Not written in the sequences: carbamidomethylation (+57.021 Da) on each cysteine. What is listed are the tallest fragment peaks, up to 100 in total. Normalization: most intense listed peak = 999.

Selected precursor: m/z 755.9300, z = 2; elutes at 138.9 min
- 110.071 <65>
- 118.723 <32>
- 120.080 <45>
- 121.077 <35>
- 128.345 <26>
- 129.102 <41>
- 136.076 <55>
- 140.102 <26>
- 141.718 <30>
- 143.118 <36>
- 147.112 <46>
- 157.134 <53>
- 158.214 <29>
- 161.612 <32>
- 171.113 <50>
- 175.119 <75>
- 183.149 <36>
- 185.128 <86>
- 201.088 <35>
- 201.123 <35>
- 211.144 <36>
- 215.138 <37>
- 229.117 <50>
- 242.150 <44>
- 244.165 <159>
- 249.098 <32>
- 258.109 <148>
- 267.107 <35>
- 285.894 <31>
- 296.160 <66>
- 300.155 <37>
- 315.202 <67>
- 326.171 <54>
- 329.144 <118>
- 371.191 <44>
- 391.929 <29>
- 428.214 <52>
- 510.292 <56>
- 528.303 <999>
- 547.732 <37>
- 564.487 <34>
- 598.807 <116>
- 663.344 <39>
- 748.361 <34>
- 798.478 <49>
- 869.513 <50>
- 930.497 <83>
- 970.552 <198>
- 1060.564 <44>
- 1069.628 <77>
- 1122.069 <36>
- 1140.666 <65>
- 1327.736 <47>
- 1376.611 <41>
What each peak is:
ion	m/z
y1 +K	147.112
y2 +P	244.165
y3 +A	315.202
y8	798.478
y9 +A	869.513
y10 +T	970.552
y11 +V	1069.628
y12 +A	1140.666
b2 +IA	185.128
b3 +G	242.150
b4 +E	371.191
y1-H2O	129.102
a2	157.134
internal-AGE	258.109
internal-EAV	300.155
internal-AGEA	329.144
First choice: IAGEAVTAADLALAPK
Reliability: 0.99
Could also be: none found
Mods: none; Chemical formula: C67H115N17O22; Explained intensity: 33%; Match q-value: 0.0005; Source protein: DHAR class glutathione S-transferase (DHAR1, K9Y386); Precursor neutral mass: 1509.845 Da; Order not fixed by the main ion series: I1-A2, A9-L13

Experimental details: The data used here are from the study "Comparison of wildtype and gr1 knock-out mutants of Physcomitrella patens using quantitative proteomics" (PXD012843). Species of origin: Physcomitrium patens. For digestion, trypsin was used. The measurements used Q Exactive as the mass spectrometer and HCD for fragmentation.